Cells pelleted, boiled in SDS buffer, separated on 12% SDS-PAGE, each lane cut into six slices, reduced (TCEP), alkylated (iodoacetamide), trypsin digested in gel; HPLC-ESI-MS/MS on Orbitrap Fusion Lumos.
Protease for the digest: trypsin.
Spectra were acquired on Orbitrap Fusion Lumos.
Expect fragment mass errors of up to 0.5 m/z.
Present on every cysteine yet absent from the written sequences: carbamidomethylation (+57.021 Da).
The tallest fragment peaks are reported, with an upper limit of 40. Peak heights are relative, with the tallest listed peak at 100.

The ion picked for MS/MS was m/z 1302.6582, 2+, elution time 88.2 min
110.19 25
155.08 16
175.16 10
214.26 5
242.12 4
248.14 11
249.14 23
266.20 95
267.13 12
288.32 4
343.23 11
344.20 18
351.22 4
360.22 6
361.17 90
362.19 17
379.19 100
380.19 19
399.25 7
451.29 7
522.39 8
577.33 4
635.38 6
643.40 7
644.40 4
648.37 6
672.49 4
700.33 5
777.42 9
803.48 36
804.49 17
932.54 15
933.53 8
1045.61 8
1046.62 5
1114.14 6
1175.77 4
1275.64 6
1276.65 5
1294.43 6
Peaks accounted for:
175.16	y1 +R
288.32	y2 +L
451.29	y3 +Y
522.39	y4 +A
635.38	y5 +L
803.48	y7 +PA
932.54	y8 +E
1045.61	y9 +I
1275.64	y11 +TE
266.20	b2 +HQ
379.19	b3 +I
577.33	b5 +PT
648.37	b6 +A
777.42	b7 +E
248.14	b2-H2O
249.14	b2-NH3
361.17	b3-H2O
351.22	a3
380.19	b3 isotope
804.49	y7 isotope
933.53	y8 isotope
1046.62	y9 isotope
1276.65	y11 isotope
Likeliest peptide: HQIPTAEYQNFTEIEPALAYLR
Certainty: 0.99
Modified residues: none; Mass error: -0.1 ppm; Intensity explained: 76%; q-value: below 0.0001; Observed mass: 2603.302 Da; Order not shown by the fragments: H1-Q2, P4-T5, Y8-F11, T12-E13, P16-A17